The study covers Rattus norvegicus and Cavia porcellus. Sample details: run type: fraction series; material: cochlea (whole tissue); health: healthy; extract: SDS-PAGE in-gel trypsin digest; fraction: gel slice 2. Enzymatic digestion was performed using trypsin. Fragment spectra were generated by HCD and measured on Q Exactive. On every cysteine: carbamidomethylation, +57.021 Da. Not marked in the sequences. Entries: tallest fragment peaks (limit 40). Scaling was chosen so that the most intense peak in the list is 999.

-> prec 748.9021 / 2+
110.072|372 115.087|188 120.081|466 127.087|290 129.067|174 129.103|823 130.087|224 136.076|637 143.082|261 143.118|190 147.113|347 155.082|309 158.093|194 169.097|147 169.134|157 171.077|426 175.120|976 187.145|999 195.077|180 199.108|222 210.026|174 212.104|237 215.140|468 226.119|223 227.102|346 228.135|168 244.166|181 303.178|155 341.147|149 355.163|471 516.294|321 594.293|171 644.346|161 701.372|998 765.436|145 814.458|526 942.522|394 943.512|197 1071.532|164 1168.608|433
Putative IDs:
- TLNPEQLGQGGVQR (confidence 0.99)
Modified residues: none
Molecular formula: C62H105N21O22
Monoisotopic mass: 1495.7743 Da
Mass error: +10.2 ppm
Cleavages seen: 9 of 13
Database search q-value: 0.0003
From protein: Complement C3 (C3, P12387)
Residues: 951-964
Observed mass: 1495.790 Da
Residues the ladder does not order: T1-L2, P4-E5, G10-V12
Ions assigned: 158.093 y1-NH3+; 175.120 y1+; 187.145 a2+; 199.108 internal-PE-CO; 212.104 internal-NP; 215.140 b2+; 227.102 internal-PE; 228.135 internal-LN; 303.178 y2+; 341.147 internal-NPE; 355.163 internal-PEQ; 516.294 y5+; 644.346 y6+; 701.372 y7+; 814.458 y8+; 942.522 y9+; 1168.608 y11+